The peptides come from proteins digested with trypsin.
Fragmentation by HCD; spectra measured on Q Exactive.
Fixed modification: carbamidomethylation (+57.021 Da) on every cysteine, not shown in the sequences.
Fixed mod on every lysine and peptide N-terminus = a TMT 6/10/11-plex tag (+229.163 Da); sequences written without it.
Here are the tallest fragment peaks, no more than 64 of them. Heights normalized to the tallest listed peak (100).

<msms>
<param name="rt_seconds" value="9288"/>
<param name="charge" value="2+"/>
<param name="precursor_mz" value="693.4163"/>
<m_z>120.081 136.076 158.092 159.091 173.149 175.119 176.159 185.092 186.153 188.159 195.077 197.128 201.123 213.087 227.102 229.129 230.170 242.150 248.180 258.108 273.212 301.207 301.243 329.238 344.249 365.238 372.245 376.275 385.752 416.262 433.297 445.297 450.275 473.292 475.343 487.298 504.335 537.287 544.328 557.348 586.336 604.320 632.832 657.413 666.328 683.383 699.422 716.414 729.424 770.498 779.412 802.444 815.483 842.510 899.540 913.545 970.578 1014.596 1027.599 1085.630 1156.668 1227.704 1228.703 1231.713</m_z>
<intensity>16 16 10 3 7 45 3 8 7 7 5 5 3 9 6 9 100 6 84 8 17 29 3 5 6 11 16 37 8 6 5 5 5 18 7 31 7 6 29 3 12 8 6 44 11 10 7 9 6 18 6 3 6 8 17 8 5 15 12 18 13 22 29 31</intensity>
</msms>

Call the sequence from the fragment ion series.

The precursor at m/z 693.4163, charge 2+, has a neutral mass of 1384.818 Da.

y ions: C-terminus first, starting mass water plus a proton (19.018):
y1 175.119: +156.101 = R
y(n) 416.262: +241.143 = a gap (could be L/I + Q, in either order)
y(n) 487.298: +71.036 = A
y(n) 729.424: +242.126 = a gap (could be E + L/I, in either order)
y(n) 842.510: +113.086 = L/I
y(n) 913.545: +71.035 = A
y(n) 1014.596: +101.051 = T
y(n) 1085.630: +71.034 = A
From the last y ion up to MH+: 300.20 = A with the terminal +229.16

Start at 1.007 (a proton) and follow the b series from the N-terminus:
b1 301.207: +300.200 = A with the terminal +229.16
b2 372.245: +71.038 = A
b3 473.292: +101.047 = T
b4 544.328: +71.036 = A
b5 657.413: +113.085 = L/I
b6 770.498: +113.085 = L/I
b7 899.540: +129.042 = E
b8 970.578: +71.038 = A
b9 1027.599: +57.021 = G
The gap from the last b ion to the whole peptide (MH+, less water) is 340.22, which corresponds to a gap of unknown composition

Between the cleavages of b 1027.599 and y 175.119, by the precursor mass: 184.11 = a gap (could be A + L/I, in either order)

Together the steps give AATALLEAG[184.11 Da]R, with each open stretch written as its mass. Each L may be isoleucine.

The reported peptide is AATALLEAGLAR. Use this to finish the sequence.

184.11: LA, 184.121 by calculation
Whole peptide: calculated 1384.824 Da, measured 1384.818.

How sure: 99%
Peak identities:
ion	m/z
y1	175.119
y4	416.262
y5	487.298
y7	729.424
y8	842.510
y9	913.545
y10	1014.596
y11	1085.630
b1	301.207
b2	372.245
b3	473.292
b4	544.328
b5	657.413
b6	770.498
b7	899.540
b8	970.578
b9	1027.599
y1-17	158.092
y2-17	229.129
a1	273.212
a2	344.249
a3	445.297
internal AGL	242.150
internal EAG	258.108
cleaved tag	230.170